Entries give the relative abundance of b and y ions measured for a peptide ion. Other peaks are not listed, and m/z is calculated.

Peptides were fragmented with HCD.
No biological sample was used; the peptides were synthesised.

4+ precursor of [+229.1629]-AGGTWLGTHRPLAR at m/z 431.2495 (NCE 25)
175.119	4	y1
301.207	1	b1
303.179	2	y8+++
306.701	1	y5++
340.874	5	y9+++
358.229	2	b2
375.230	3	y6++
402.900	3	y10+++
415.250	9	b3
425.754	6	y7++
454.265	100	y8++
456.293	3	y4
510.807	55	y9++
516.298	32	b4
603.846	13	y10++
702.377	27	b5

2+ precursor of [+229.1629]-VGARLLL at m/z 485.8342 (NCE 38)
132.102	20	y1
245.186	27	y2
293.208	7	y5++
307.203	100	b4++
329.239	31	b1
363.745	26	b5++
386.260	15	b2
420.287	56	b6++
457.297	31	b3
514.371	2	y4
585.408	4	y5
613.398	2	b4
642.430	48	y6

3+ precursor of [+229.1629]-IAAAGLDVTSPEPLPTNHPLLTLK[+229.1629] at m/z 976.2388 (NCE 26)
681.919	100	y10++
786.987	100	y12++
900.035	67	y14++
913.628	67	y6
1007.544	67	b18++
1128.646	33	b10
1354.742	33	b12

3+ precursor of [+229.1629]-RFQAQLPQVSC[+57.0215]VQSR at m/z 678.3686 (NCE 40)
175.119	28	y1
193.639	5	b1++
262.151	8	y2
267.173	2	b2++
331.203	11	b3++
366.721	13	b4++
386.271	7	b1
390.210	8	y3
430.751	100	b5++
487.293	25	b6++
489.278	11	y4
530.764	3	y9++
533.340	9	b2
535.819	11	b7++
599.848	22	b8++
649.309	11	y5
661.398	7	b3
692.899	3	b10++
732.435	23	b4
736.341	51	y6
835.409	42	y7
860.494	47	b5
929.993	2	b14++
963.468	26	y8
973.578	16	b6
1060.520	79	y9
1173.604	7	y10
1198.689	5	b8
1372.700	1	y12

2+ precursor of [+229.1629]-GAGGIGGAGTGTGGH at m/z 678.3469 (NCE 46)
156.077	100	y1
213.098	41	y2
270.120	23	y3
287.192	16	b1
358.229	11	b2
371.167	7	y4
415.250	17	b3
428.189	7	y5
472.272	47	b4
585.356	19	b5
642.377	22	b6
699.399	27	b7
770.436	15	b8
827.457	9	b9
928.505	4	b10
1086.574	4	b12

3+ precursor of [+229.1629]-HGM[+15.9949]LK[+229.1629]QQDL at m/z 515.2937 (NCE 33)
132.102	10	y1
212.629	9	b2++
247.129	14	y2
286.147	34	b3++
342.689	6	b4++
367.229	9	b1
375.187	6	y3
424.251	11	b2
521.318	100	b5++
571.286	10	b3
585.347	38	b6++
649.376	17	b7++
684.370	4	b4
706.890	13	b8++
860.504	6	y5
973.588	4	y6

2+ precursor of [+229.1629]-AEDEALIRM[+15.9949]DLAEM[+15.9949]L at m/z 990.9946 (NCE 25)
545.277	100	b3
695.348	75	b10++
851.930	50	b13++
925.447	50	b14++

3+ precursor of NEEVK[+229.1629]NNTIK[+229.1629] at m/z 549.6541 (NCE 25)
244.093	63	b2
352.729	2	y4++
373.135	45	b3
376.276	91	y1
415.234	36	b5++
489.360	100	y2
529.277	33	b7++
588.379	98	y6++
590.407	72	y3
636.343	3	b9++
637.913	45	y7++
702.435	49	y8++
704.450	25	y4
818.493	36	y5
829.462	15	b5
943.505	7	b6

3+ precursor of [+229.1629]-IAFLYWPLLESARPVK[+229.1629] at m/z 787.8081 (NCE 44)
343.254	85	b1
376.276	41	y1
414.291	85	b2
475.344	10	y2
561.360	100	b3
572.397	71	y3
669.919	23	y10++
674.444	81	b4
837.507	52	b5
886.567	13	y6
1023.586	14	b6
1128.694	12	y8
1338.831	64	y10
1524.910	12	y11

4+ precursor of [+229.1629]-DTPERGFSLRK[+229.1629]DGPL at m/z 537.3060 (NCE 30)
132.102	4	y1
229.155	12	y2
286.176	3	y3
345.197	70	b1
414.724	9	b5++
443.235	1	b6++
446.245	18	b2
457.785	1	y6++
463.588	4	b10+++
492.295	32	y11+++
516.769	2	b7++
557.843	8	y8++
560.285	6	b8++
567.660	5	y13+++
601.342	100	y14+++
621.016	4	b12+++
631.377	7	y9++
640.023	4	b13+++
659.888	19	y10++
672.340	10	b4

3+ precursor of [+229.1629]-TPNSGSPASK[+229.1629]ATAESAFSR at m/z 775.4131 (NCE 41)
175.119	35	y1
262.151	9	y2
331.218	100	b1
409.219	7	y3
480.257	8	y4
542.314	13	b3
567.289	39	y5
629.346	8	b4
648.859	3	y10++
686.367	12	b5
692.375	9	y11++
693.393	10	b10++
696.331	7	y6
728.912	5	b11++
767.368	11	y7
773.399	21	b6
776.420	44	y13++
779.435	6	b12++
814.954	3	b13++
819.936	5	y14++
848.447	6	y15++
868.416	17	y8
870.452	5	b7
879.475	9	b14++
891.963	9	y16++
922.991	6	b15++
939.453	17	y9
941.489	8	b8
948.984	7	y17++
958.510	4	b16++
997.511	31	y18++
1028.521	5	b9
1383.743	5	y11
1551.833	4	y13

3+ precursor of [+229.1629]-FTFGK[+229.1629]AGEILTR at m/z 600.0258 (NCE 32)
175.119	47	y1
377.239	23	b1
478.286	7	b2
502.335	28	y4
520.321	17	b5++
555.839	12	b6++
558.851	3	y8++
584.350	11	b7++
587.361	13	y9++
625.355	8	b3
648.871	100	b8++
660.896	18	y10++
688.399	8	y6
705.413	73	b9++
711.419	52	y11++
759.436	9	y7
761.955	61	b10++
812.479	63	b11++

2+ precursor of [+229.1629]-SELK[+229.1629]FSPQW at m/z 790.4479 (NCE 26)
317.202	7	b1
333.156	2	y2
430.208	37	y3
446.245	14	b2
458.797	12	b4++
517.241	7	y4
532.331	17	b5++
559.329	8	b3
575.847	49	b6++
624.374	5	b7++
664.309	2	y5
688.403	100	b8++
916.587	12	b4
1021.567	7	y6
1063.655	15	b5
1134.651	10	y7
1150.687	40	b6
1263.693	4	y8